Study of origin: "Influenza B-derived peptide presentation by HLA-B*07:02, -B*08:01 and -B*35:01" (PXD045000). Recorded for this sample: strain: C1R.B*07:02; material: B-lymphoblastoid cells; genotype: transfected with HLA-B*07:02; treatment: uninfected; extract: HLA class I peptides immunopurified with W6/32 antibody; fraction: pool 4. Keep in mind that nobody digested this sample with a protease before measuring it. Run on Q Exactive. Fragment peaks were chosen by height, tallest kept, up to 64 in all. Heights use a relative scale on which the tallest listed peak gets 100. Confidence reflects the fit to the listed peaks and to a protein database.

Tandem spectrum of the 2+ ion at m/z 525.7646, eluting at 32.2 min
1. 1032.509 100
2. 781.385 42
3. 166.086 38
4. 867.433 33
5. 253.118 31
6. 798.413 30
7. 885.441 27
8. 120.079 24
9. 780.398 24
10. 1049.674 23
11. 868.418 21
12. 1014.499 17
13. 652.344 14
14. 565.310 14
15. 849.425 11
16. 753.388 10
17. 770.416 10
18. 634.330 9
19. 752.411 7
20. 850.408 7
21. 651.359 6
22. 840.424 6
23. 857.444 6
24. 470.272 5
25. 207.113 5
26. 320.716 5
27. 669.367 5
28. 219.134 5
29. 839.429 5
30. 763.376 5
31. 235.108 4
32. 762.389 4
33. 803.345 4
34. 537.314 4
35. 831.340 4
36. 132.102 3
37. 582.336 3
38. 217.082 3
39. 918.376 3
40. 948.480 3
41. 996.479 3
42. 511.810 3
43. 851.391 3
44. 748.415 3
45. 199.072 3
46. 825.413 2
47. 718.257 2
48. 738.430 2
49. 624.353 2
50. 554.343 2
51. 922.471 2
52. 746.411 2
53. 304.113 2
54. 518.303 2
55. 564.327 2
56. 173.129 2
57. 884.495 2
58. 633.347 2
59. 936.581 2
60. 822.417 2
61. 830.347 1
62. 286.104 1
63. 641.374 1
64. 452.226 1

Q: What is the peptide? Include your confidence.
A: QPRSISESF
How sure: 99%

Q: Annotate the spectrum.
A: y1 (166.09) | y2 (253.12) | y7 (825.41) | y8 (922.47) | b5 (582.34) | b6 (669.37) | b7 (798.41) | b8 (885.44) | y2-H2O (235.11) | b4-NH3 (452.23) | b5-H2O (564.33) | b5-NH3 (565.31) | b6-H2O (651.36) | b6-NH3 (652.34) | b7-H2O (780.40) | b7-NH3 (781.39) | b8-H2O (867.43) | b8-NH3 (868.42) | a5 (554.34) | a6 (641.37) | a7 (770.42) | a8 (857.44) | internal-SE-H2O (199.07) | internal-SE (217.08) | internal-SES-H2O (286.10) | internal-SES (304.11) | imm(F) (120.08)

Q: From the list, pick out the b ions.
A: b5, b6, b7 and b8.

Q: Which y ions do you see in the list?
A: y1, y2, y7 and y8.